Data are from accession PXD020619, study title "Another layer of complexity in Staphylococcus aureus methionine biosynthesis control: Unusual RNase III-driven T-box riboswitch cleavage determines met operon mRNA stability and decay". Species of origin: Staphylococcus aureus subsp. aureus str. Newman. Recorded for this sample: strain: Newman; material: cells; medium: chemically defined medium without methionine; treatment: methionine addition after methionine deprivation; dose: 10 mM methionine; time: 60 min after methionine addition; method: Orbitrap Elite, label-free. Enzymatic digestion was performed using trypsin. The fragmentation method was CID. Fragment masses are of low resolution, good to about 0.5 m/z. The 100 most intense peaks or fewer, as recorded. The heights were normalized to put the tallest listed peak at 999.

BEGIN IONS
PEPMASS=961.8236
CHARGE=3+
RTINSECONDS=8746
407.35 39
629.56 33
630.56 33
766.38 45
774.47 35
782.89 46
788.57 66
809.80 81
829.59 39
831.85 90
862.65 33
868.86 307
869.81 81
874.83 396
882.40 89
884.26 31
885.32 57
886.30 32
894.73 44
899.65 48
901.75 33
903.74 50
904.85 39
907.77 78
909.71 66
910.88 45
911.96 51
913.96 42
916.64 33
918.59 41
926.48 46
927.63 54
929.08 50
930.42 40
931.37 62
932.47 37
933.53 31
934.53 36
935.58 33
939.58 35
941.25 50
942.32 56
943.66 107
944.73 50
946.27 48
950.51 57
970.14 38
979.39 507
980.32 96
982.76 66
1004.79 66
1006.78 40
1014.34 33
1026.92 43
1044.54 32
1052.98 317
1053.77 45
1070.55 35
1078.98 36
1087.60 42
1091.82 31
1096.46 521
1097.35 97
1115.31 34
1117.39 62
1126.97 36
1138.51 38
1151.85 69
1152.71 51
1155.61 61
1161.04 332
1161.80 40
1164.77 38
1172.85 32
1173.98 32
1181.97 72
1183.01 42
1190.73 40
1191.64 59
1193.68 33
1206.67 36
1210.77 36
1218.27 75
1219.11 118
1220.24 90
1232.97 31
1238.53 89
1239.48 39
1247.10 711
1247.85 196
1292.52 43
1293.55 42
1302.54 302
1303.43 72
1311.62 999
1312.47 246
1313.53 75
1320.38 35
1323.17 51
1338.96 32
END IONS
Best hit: YVEGDESFPIESGIKDITDAIKSEIK
How sure: 99%
Formula: C128H203N29O46
Intensity explained: 43%
Cleavages seen: 8 of 25
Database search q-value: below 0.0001
Protein: Diaminopimelate decarboxylase (lysA, A0A0H3KCP4)
Species: Staphylococcus aureus
Peak assignments: y24++ (1311.62) | y23++ (1247.10) | y20++ (1096.46) | y18++ (979.39) | y24+++ or b16-H2O++ (874.83) | y21++ (1161.04) | y19++ (1052.98) | y23+++ (831.85) | y15++ (809.80) | y7 (788.57)